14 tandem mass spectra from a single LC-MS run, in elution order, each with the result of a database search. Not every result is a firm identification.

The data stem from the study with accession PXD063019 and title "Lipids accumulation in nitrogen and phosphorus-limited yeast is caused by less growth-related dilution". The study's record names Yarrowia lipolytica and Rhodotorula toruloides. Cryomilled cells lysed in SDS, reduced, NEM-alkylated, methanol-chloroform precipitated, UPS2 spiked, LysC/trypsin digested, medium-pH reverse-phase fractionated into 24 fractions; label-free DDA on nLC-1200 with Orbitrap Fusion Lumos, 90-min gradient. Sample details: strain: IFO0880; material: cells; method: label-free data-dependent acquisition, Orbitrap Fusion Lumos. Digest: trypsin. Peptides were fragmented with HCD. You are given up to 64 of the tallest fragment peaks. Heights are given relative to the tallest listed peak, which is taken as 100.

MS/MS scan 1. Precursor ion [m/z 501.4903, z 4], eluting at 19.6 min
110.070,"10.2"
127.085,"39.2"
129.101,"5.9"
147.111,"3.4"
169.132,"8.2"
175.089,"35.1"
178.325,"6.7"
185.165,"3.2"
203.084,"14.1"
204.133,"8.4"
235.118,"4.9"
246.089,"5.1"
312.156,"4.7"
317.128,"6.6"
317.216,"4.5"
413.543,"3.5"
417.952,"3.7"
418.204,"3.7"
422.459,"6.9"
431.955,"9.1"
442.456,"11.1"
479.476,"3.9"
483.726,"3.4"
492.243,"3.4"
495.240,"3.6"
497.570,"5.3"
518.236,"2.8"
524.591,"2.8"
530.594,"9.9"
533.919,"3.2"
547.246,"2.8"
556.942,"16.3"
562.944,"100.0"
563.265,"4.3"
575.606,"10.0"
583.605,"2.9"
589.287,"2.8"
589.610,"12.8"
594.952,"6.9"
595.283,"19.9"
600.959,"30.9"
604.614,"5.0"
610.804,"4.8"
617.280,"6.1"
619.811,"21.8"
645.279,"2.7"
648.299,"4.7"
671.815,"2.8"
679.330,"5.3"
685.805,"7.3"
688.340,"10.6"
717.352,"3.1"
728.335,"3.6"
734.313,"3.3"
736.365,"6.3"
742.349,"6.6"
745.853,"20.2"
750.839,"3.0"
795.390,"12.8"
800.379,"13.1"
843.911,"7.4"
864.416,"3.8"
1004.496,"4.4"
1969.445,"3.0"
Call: AMNPVDHPHGGGNHQHIGK
Certainty: confident
Modified residues: none; Chemical formula: C84H127N31O25S; Precursor mass error: -1.0 ppm; Matched intensity: 56%; Bonds covered: 10 of 18; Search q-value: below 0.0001
Interpreted peaks:
110.070: imm H
129.101: y1-18
147.111: y1
175.089: a2
203.084: b2
204.133: y2
235.118: internal-HP
246.089: internal-MN
312.156: internal-PVD
317.128: b3
317.216: y3
413.543: y12^3
422.459: y16^4
495.240: b5-18
497.570: y14^3
530.594: y15^3
562.944: y16^3
600.959: y17^3
619.811: y12^2
688.340: y13^2
745.853: y14^2
795.390: y15^2
843.911: y16^2
1004.496: y10

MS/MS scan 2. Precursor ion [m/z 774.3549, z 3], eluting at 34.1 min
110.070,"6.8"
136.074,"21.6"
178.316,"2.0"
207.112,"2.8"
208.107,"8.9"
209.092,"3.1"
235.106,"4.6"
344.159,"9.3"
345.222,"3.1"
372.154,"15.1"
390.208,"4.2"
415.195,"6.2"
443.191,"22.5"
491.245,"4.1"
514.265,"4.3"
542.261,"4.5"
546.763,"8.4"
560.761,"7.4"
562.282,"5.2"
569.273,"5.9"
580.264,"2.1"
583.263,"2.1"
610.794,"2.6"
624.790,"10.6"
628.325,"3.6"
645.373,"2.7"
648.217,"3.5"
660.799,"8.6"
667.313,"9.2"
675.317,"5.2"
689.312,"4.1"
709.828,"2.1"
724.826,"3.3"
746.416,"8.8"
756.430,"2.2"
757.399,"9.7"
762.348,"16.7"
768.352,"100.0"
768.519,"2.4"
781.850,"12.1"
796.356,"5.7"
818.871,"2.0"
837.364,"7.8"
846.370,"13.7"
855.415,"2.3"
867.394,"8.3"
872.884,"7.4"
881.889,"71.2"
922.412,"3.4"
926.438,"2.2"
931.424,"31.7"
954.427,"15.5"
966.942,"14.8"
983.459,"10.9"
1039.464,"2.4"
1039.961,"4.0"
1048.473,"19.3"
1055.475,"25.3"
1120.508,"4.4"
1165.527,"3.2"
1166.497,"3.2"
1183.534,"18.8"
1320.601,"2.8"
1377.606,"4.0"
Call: QPYAVAENAGHQTSAESW(+3.99)GTGR
Certainty: fairly confident
Modified residues: oxidation to kynurenine on W18; Chemical formula: C97H145N31O36; Precursor mass error: -1.7 ppm; Matched intensity: 83%; Bonds covered: 16 of 21; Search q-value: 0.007
Interpreted peaks:
110.070: imm H
136.074: imm Y
207.112: internal-YA-28
208.107: b2-18
209.092: b2-17
235.106: internal-YA
372.154: b3-17
390.208: y4
443.191: b4-17
542.261: b5-17
560.761: b11-18^2
583.263: y11-18^2
624.790: b12-18^2
660.799: y12^2
667.313: y6
675.317: b13-18^2
689.312: y13^2
724.826: y14^2
768.352: p-18^3
781.850: y15^2
796.356: y7
818.871: b16-18^2
837.364: y16-18^2
846.370: y16^2
867.394: y8
872.884: y17-18^2
881.889: y17^2
922.412: y18-18^2
926.438: b9-18
931.424: y18^2
954.427: y9
966.942: y19^2
983.459: b10-18
1039.464: y20-18^2
1039.961: y20-17^2
1048.473: y20^2
1055.475: y10
1120.508: b11-18
1165.527: y11-18
1166.497: y11-17
1183.534: y11
1320.601: y12
1377.606: y13

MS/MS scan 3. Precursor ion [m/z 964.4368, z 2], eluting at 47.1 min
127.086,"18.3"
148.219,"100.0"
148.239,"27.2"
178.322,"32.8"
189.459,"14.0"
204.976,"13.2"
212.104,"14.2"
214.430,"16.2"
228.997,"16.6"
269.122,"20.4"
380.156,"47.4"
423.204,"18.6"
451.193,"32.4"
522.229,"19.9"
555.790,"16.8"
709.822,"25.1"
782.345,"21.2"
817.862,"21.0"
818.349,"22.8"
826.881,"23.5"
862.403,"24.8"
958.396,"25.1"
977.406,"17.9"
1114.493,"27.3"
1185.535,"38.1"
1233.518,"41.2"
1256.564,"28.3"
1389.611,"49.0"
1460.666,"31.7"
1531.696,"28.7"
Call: GPNGAAAGVGAQHSQDYAAW
Certainty: fairly confident
Modified residues: none; Chemical formula: C83H118N26O28; Precursor mass error: -1.0 ppm; Matched intensity: 55%; Bonds covered: 9 of 19; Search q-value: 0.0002
Interpreted peaks:
127.086: a2
212.104: internal-PN
269.122: b3
380.156: b5-17
451.193: b6-17
522.229: b7-17
709.822: b16^2
782.345: b17-18^2
817.862: b18-18^2
818.349: b18-17^2
826.881: b18^2
862.403: b19^2
977.406: y8
1233.518: y11
1389.611: y13
1460.666: y14
1531.696: y15

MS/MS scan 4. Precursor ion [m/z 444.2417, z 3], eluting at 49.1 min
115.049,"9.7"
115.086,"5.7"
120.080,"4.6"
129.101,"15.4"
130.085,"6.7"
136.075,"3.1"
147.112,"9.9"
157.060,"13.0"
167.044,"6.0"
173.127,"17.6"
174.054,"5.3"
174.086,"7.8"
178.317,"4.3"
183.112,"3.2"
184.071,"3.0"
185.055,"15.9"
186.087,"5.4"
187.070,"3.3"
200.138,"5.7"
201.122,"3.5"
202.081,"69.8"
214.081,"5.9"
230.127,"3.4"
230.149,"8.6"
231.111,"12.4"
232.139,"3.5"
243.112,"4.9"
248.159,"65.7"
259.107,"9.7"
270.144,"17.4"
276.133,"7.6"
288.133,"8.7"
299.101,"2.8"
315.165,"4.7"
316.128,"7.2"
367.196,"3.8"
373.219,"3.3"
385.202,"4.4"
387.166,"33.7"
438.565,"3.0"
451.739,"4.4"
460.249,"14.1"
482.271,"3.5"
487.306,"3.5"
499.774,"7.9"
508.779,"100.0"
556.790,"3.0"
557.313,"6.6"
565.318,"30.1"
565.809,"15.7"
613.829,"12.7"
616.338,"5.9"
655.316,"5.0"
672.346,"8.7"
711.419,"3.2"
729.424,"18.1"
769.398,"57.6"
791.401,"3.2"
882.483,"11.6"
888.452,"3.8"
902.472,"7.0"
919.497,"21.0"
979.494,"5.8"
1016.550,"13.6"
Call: SNLPW(+3.99)LRPDTK
Certainty: fairly confident
Modified residues: oxidation to kynurenine on W5; Chemical formula: C59H95N17O18; Precursor mass error: -0.6 ppm; Matched intensity: 63%; Bonds covered: 7 of 10; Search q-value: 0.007
Interpreted peaks:
129.101: y1-18
130.085: y1-17
147.112: y1
174.086: a2
184.071: b2-18
185.055: b2-17
202.081: b2
230.149: y2-18
248.159: y2
288.133: internal-PW(+3.99)
315.165: b3
438.565: p-17^3
451.739: y7-17^2
482.271: internal-LRPD
499.774: y8-18^2
508.779: y8^2
565.318: y9^2
613.829: y10-17^2
616.338: y5
711.419: y6-18
729.424: y6
769.398: internal-PW(+3.99)LRPD
902.472: y7-17
919.497: y7
1016.550: y8

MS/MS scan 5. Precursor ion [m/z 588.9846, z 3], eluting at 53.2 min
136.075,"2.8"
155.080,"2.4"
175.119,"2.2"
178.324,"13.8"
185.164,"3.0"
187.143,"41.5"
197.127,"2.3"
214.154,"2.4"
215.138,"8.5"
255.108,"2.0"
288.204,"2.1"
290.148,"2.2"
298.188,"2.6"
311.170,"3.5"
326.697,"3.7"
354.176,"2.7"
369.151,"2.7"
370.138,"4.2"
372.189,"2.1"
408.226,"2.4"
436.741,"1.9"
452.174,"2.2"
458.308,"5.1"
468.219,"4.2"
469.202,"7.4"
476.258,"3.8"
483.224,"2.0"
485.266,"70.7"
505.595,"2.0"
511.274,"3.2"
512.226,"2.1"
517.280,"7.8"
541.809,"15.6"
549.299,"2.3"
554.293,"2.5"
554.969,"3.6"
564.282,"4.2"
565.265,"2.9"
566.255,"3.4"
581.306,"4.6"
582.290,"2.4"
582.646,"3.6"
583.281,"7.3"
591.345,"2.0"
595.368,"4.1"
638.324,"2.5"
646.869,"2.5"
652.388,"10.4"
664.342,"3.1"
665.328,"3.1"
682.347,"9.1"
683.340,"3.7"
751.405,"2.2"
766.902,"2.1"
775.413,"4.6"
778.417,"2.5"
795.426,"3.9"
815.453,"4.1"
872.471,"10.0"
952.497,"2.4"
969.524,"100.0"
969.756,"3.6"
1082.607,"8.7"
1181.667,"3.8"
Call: TLNSGQ(-17.03)VIPGYGHAVLR
Certainty: tentative
Could also be: TLN(-17.03)SGQVIPGYGHAVLR [doubtful]
The fragments leave the site open.
Interpreted peaks (first sequence):
136.075: imm Y
155.080: internal-PG
175.119: y1
187.143: a2
197.127: b2-18
215.138: b2
288.204: y2
298.188: y5^2
311.170: b3-18
326.697: y6^2
370.138: internal-NSGQ(-17.03)
372.189: internal-LNSG
408.226: y7^2
436.741: y8^2
458.308: y4
485.266: y9^2
512.226: internal-PGYGH
541.809: y10^2
566.255: b6-18
591.345: y11^2
595.368: y5
652.388: y6
665.328: b7-18
683.340: b7
766.902: y15-18^2
778.417: b8-18
815.453: y7
872.471: y8
952.497: y9-17
969.524: y9
1082.607: y10
1181.667: y11

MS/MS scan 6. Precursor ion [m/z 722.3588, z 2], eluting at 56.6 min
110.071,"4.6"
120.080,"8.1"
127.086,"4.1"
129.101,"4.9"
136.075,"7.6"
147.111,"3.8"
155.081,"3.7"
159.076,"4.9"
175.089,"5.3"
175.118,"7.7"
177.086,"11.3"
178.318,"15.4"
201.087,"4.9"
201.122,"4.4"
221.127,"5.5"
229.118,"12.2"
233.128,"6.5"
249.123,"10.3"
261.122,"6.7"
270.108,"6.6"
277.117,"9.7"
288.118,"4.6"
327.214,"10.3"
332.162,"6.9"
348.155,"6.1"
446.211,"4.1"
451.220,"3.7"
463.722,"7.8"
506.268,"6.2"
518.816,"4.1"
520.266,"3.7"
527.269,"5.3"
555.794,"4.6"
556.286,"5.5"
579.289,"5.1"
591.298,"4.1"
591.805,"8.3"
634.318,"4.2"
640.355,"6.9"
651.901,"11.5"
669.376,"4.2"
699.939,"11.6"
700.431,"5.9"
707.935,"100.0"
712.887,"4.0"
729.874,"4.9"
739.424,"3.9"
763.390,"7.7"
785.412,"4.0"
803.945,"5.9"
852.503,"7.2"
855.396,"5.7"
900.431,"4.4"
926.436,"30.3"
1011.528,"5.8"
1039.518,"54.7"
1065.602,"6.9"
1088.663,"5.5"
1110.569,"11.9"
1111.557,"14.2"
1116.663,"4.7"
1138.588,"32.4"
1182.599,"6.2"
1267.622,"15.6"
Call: FEALAAHDAIVEAS
Certainty: confident
Modified residues: none; Chemical formula: C64H98N16O22; Precursor mass error: -0.8 ppm; Matched intensity: 36%; Bonds covered: 7 of 13; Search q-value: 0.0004
Interpreted peaks:
110.071: imm H
120.080: imm F
159.076: y2-18
177.086: y2
249.123: a2
277.117: b2
288.118: y3-18
348.155: b3
463.722: b9^2
520.266: b10^2
634.318: b12^2
855.396: b8
926.436: b9
1011.528: a10
1039.518: b10
1138.588: b11
1267.622: b12

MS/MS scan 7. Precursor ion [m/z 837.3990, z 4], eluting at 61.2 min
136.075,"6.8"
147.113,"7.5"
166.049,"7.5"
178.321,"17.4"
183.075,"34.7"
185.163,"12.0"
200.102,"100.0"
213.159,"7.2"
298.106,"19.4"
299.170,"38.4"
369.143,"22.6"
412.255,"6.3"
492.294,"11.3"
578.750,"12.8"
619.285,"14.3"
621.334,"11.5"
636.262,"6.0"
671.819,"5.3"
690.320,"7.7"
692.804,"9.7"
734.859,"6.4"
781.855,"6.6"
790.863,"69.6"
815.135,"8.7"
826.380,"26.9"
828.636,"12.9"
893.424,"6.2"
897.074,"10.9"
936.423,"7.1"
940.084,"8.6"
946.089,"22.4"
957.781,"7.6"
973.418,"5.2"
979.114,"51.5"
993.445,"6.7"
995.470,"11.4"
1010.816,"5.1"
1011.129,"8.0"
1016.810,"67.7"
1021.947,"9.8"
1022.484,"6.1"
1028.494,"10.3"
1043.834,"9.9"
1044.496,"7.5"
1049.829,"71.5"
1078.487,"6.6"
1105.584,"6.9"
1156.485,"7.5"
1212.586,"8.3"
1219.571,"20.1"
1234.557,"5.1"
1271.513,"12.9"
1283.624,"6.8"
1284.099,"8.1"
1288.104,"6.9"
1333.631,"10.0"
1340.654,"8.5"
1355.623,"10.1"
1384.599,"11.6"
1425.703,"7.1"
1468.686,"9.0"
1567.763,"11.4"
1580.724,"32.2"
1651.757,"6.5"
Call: AQVIVM(+15.99)NHPGQIGNGYAPVLDC(+125.05)HTAHIAC(+47.98)K
Certainty: leaning
Could also be: AQVIVMNH(+15.99)PGQIGNGYAPVLDC(+125.05)HTAHIAC(+47.98)K [doubtful]
The fragments leave the site open.
Interpreted peaks (first sequence):
136.075: imm Y
147.113: y1
183.075: b2-17
185.163: internal-VI-28
200.102: b2
213.159: internal-VI
298.106: y2
299.170: b3
369.143: y3
412.255: b4
578.750: y9^2
619.285: y5
636.262: y10^2
690.320: y6
692.804: y11^2
781.855: y13-18^2
790.863: y13^2
826.380: y14^2
897.074: y24^3
936.423: y16^2
946.089: y25^3
979.114: y26^3
993.445: y17^2
1016.810: y27^3
1021.947: y18^2
1049.829: y28^3
1078.487: y19^2
1156.485: y9
1219.571: y22^2
1271.513: y10
1288.104: y23^2
1384.599: y11
1580.724: y13
1651.757: y14

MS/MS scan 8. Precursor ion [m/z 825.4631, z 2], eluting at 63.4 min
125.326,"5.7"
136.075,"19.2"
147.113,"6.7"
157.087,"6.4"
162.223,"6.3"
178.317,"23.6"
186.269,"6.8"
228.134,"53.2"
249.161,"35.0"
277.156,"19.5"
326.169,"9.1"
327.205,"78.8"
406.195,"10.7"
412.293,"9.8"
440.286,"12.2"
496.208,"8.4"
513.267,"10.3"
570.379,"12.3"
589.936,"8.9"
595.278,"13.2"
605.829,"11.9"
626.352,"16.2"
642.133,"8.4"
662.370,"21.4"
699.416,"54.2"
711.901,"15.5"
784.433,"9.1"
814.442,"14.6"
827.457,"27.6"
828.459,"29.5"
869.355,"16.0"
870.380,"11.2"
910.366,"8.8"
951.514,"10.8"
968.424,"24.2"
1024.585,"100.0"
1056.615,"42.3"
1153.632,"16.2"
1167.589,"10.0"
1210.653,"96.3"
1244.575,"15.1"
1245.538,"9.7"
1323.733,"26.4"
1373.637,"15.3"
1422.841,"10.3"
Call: INVIGEPIDERGPIK
Certainty: confident
Modified residues: none; Chemical formula: C73H124N20O23; Precursor mass error: -1.9 ppm; Matched intensity: 57%; Bonds covered: 9 of 14; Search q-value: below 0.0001
Interpreted peaks:
147.113: y1
228.134: b2
327.205: b3
412.293: a4
440.286: b4
570.379: y5
605.829: y11^2
626.352: b6
662.370: y12^2
699.416: y6
711.901: y13^2
814.442: y7
951.514: b9
1024.585: y9
1153.632: y10
1210.653: y11
1323.733: y12

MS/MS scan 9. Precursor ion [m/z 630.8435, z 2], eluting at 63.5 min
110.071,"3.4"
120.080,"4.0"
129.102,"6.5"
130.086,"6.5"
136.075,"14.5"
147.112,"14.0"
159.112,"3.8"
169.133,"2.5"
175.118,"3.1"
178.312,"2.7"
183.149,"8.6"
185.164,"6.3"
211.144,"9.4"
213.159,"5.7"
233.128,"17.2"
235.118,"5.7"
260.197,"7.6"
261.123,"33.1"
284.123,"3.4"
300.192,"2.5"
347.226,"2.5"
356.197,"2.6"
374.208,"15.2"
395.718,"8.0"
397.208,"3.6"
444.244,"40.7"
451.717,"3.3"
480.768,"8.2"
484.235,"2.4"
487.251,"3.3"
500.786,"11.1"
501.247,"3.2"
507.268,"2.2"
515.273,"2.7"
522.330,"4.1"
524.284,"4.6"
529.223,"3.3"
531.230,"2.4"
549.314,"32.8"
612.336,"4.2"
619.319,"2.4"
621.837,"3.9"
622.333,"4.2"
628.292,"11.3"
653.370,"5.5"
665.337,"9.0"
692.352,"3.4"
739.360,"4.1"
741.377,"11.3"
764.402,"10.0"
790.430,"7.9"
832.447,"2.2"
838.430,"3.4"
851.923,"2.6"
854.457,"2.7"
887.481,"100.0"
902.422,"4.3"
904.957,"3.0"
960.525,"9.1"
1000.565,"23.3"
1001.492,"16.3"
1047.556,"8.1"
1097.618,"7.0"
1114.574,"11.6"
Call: YPLPHMYVIK
Certainty: confident
Modified residues: none; Chemical formula: C62H93N13O13S; Precursor mass error: -1.0 ppm; Matched intensity: 81%; Bonds covered: 9 of 9; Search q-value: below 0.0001
Interpreted peaks:
110.071: imm H
129.102: y1-18
130.086: y1-17
136.075: imm Y
147.112: y1
183.149: internal-PL-28
185.164: internal-VI-28
211.144: internal-PL
213.159: internal-VI
233.128: a2
235.118: internal-PH
260.197: y2
261.123: b2
356.197: b3-18
374.208: b3
395.718: y6^2
444.244: y7^2
451.717: b7^2
500.786: y8^2
501.247: b8^2
522.330: y4
529.223: internal-PHMY
549.314: y9^2
621.837: p-18^2
622.333: p-17^2
628.292: internal-PHMYV
653.370: y5
739.360: b6
741.377: internal-PHMYVI
790.430: y6
887.481: y7
902.422: b7
1000.565: y8
1001.492: b8
1097.618: y9
1114.574: b9

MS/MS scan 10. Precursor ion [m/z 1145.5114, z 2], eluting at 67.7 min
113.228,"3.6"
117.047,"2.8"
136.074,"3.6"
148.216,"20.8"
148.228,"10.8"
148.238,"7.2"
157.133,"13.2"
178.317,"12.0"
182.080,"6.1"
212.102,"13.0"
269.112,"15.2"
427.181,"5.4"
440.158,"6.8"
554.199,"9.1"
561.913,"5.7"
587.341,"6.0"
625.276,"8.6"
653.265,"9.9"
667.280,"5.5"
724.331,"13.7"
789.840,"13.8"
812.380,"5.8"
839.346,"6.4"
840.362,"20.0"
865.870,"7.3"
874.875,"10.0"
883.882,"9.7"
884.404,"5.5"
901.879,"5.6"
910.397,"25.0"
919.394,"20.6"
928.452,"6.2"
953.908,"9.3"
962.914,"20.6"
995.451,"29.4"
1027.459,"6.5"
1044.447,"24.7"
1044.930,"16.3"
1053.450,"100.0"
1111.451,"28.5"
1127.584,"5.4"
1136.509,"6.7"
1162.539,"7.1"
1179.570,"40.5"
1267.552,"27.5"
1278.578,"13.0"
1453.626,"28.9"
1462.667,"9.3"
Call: ALPNC(+125.05)NVWRPADGNETSASY
Certainty: fairly confident
Modified residues: N-ethylmaleimide on C5; Chemical formula: C98H144N28O34S; Precursor mass error: -1.7 ppm; Matched intensity: 55%; Bonds covered: 7 of 19; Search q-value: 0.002
Interpreted peaks:
136.074: imm Y
157.133: a2
182.080: y1
212.102: internal-PN
269.112: y2
427.181: y4
440.158: internal-PNC(+125.05)
554.199: internal-PNC(+125.05)N
625.276: y12-18^2
653.265: internal-PNC(+125.05)NV
839.346: internal-PNC(+125.05)NVW
1044.447: y18-18^2
1044.930: y18-17^2
1053.450: y18^2
1111.451: y11
1136.509: p-18^2
1162.539: b9-17
1179.570: b9
1267.552: y12
1453.626: y13

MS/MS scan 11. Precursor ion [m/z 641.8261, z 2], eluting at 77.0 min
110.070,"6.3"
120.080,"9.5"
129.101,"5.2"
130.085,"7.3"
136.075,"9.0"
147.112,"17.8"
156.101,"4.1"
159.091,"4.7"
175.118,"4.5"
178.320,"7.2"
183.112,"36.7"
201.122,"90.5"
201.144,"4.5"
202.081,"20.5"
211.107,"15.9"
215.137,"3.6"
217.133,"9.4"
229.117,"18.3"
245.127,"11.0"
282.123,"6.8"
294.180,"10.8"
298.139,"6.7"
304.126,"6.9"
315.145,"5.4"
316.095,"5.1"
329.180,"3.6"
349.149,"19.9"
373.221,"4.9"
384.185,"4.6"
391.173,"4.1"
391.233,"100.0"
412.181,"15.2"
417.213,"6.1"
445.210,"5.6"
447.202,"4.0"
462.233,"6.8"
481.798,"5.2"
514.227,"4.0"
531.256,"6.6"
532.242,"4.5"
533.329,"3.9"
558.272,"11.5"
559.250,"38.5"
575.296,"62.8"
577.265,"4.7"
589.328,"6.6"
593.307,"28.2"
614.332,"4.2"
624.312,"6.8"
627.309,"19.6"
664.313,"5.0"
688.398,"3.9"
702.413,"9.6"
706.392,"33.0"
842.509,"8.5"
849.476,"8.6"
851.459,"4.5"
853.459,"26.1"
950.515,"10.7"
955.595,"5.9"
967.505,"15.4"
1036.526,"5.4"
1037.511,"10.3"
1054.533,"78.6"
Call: EVSNFLW(+15.99)PFK
Certainty: leaning
Interpreted peaks:
120.080: imm F
129.101: y1-18
130.085: y1-17
147.112: y1
159.091: imm W
201.122: a2
202.081: internal-SN
211.107: b2-18
217.133: internal-PF-28
229.117: b2
245.127: internal-PF
294.180: y2
298.139: b3-18
349.149: internal-SNF
373.221: y3-18
391.233: y3
412.181: b4-18
447.202: internal-W(+15.99)PF
462.233: internal-SNFL
559.250: b5-18
575.296: y4-18
577.265: b5
593.307: y4
706.392: y5
853.459: y6
967.505: y7
1036.526: y8-18
1037.511: y8-17
1054.533: y8

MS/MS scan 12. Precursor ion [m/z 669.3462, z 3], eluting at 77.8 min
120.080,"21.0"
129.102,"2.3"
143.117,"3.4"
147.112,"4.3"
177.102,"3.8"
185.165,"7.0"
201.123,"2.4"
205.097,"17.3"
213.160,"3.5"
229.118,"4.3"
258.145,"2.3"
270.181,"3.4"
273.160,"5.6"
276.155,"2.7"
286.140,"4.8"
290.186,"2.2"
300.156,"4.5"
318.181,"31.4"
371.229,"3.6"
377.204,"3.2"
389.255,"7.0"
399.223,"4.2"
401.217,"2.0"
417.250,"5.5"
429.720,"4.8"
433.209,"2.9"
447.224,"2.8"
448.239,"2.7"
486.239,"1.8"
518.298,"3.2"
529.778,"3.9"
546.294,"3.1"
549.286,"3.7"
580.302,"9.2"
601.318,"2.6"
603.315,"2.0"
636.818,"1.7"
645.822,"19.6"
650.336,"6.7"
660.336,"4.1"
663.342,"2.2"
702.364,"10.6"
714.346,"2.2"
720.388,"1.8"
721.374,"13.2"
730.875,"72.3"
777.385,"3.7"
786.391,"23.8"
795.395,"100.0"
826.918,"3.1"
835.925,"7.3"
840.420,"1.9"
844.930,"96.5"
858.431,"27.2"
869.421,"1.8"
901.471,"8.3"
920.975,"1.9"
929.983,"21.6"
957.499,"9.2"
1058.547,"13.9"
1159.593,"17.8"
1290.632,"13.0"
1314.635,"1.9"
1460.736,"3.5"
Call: FGIVEGLMTTVHATTATQ(+0.98)K
Certainty: confident
Modified residues: deamidation on Q18; Chemical formula: C88H144N22O29S; Precursor mass error: -1.1 ppm; Matched intensity: 95%; Bonds covered: 18 of 18; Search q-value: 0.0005
Interpreted peaks:
120.080: imm F
129.102: y1-18
147.112: y1
177.102: a2
185.165: internal-IV-28
201.123: internal-TV
205.097: b2
213.160: internal-IV
229.118: internal-VE
258.145: y2-18
270.181: internal-GIV
276.155: y2
286.140: internal-VEG
290.186: a3
300.156: internal-EGL
318.181: b3
377.204: y3
389.255: a4
399.223: internal-GIVE
417.250: b4
429.720: y8^2
433.209: internal-MTTV
447.224: internal-LMTT
448.239: y4
518.298: a5
529.778: y10^2
546.294: b5
549.286: y5
580.302: y11^2
601.318: y17^3
603.315: b6
636.818: y12-18^2
645.822: y12^2
650.336: y6
663.342: p-18^3
702.364: y13^2
721.374: y7
730.875: y14^2
786.391: y15-18^2
795.395: y15^2
835.925: y16-18^2
840.420: y8-18
844.930: y16^2
858.431: y8
901.471: y17^2
920.975: y18-18^2
929.983: y18^2
957.499: y9
1058.547: y10
1159.593: y11
1290.632: y12
1460.736: y14

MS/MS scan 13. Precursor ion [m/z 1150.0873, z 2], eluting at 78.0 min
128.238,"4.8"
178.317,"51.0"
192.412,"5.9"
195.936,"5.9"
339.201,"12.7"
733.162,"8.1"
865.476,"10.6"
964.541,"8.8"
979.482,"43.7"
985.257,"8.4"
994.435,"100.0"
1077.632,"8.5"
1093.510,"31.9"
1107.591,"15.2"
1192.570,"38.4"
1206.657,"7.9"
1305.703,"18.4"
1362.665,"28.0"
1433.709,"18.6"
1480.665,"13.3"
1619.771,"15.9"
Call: LVEPIQGEAGIVVPDDDYLEK
Certainty: fairly confident
Modified residues: none; Chemical formula: C103H163N23O36; Precursor mass error: -1.3 ppm; Matched intensity: 68%; Bonds covered: 7 of 20; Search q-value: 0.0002
Interpreted peaks:
339.201: internal-PIQ
979.482: y18^2
994.435: y8
1093.510: y9
1107.591: b11
1192.570: y10
1206.657: b12
1362.665: y12
1433.709: y13
1619.771: y15

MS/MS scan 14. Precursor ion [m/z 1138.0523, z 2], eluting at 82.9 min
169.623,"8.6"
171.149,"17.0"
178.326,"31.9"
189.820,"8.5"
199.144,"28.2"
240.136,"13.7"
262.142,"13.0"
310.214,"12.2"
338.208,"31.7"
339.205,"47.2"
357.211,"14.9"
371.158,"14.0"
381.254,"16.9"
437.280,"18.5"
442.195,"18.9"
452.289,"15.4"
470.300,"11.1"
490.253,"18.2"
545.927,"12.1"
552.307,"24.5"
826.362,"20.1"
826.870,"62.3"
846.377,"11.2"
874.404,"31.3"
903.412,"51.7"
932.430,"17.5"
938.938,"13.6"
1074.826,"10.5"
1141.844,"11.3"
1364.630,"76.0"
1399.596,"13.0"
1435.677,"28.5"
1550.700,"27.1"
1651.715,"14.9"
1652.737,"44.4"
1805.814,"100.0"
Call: VVISAPSADAPMYVC(+125.05)GVN(+0.98)LDK
Certainty: fairly confident
Modified residues: N-ethylmaleimide on C15 and deamidation on N18; Chemical formula: C100H159N23O33S2; Precursor mass error: -0.5 ppm; Matched intensity: 56%; Bonds covered: 9 of 20; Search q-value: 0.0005
Interpreted peaks:
171.149: a2
199.144: b2
262.142: y2
357.211: y3-18
371.158: internal-PSAD
381.254: b4-18
442.195: internal-PSADA
452.289: b5-18
470.300: b5
490.253: y4
846.377: y15-17^2
874.404: y7
903.412: y16^2
938.938: y17^2
1364.630: y11
1435.677: y12
1550.700: y13
1805.814: y16